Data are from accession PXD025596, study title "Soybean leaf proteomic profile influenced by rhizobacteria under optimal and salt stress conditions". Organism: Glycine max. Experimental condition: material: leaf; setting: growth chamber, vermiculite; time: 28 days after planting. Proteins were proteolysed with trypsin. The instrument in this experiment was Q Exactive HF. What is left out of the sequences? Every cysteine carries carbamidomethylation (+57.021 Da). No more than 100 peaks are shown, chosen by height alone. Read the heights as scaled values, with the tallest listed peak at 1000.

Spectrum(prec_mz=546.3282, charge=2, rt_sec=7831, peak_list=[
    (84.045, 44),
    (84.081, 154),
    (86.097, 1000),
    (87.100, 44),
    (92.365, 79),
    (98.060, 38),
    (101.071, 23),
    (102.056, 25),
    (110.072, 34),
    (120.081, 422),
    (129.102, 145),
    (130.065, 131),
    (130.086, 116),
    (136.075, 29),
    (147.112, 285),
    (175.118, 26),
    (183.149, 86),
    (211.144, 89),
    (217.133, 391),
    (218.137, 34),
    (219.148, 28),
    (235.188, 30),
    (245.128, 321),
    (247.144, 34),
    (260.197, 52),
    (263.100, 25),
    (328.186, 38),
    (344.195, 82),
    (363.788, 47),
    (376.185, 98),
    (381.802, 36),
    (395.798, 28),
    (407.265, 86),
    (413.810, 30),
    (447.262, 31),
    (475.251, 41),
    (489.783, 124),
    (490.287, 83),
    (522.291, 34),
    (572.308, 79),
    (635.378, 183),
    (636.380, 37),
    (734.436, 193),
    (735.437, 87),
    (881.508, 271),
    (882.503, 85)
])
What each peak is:
y_1 +K 147.112
y_2 +L 260.197
y_3 +F 407.265
y_4 +D 522.291
y_5 +L 635.378
y_6 +V 734.436
y_7 +F 881.508
y_8^2 +P 489.783
b_2 +IP 211.144
y_1-H2O 129.102
y_1-NH3 130.086
a_2 183.149
internal-PF-CO 217.133
internal-FV-CO 219.148
internal-PF 245.128
internal-FV 247.144
internal-DF 263.100
internal-VLD 328.186
internal-PFV 344.195
internal-LDF 376.185
internal-FVLD 475.251
internal-PFVLD 572.308
imm K-NH3 84.081
imm L/I 86.097
imm F 120.081
imm L/I iso1 87.100
internal-PF-CO iso1 218.137
y_8^2 iso1 490.287
y_5 iso1 636.380
y_6 iso1 735.437
First choice: IPFVLDFLK
Probability correct: 0.99
Could also be: none close
Mods: none | Elemental formula: C56H86N10O12 | Theoretical neutral mass: 1090.6427 Da | Measured neutral mass: 1090.642 Da | Order not fixed by the main ion series: none